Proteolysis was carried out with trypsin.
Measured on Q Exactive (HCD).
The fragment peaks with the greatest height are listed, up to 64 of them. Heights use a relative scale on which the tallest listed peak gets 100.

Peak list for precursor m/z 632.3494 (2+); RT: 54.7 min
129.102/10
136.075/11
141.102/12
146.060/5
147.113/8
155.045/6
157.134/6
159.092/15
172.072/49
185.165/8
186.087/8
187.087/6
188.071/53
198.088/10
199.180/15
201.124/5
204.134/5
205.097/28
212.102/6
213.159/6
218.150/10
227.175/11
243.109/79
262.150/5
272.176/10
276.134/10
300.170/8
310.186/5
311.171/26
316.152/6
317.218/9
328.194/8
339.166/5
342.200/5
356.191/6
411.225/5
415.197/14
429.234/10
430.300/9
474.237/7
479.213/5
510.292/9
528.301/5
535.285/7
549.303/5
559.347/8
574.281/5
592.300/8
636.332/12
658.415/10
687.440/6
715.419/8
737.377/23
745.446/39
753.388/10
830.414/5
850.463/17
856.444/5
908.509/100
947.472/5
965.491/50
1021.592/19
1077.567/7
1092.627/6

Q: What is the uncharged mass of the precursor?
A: Neutral mass = 2 × (m/z − 1.00728) = 1262.684 Da.

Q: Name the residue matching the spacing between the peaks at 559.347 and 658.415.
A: The gap is 99.068, which matches valine (V), residue mass 99.068.

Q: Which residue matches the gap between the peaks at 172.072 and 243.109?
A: A residue mass of 71.037, that of alanine (A), matches the observed gap of 71.037.

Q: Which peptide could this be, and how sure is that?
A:
1) GNAIYSVELVAK | 0.99

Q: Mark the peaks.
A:
  147.113 y1
  218.150 y2
  317.218 y3
  430.300 y4
  559.347 y5
  658.415 y6
  745.446 y7
  908.509 y8
  1021.592 y9
  1092.627 y10
  172.072 b2
  243.109 b3
  356.191 b4
  129.102 y1-H2O
  201.124 y2-NH3
  155.045 b2-NH3
  339.166 b4-NH3
  185.165 int LV-CO
  186.087 int NA
  213.159 int LV
  316.152 int SVE
  342.200 int VEL
  429.234 int SVEL
  479.213 int YSVE
  136.075 imm(Y)

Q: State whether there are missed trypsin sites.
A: No, none.

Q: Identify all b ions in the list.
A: b2, b3 and b4.

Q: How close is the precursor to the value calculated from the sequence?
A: The calculated m/z is 632.3508, so the error is -2.2 ppm.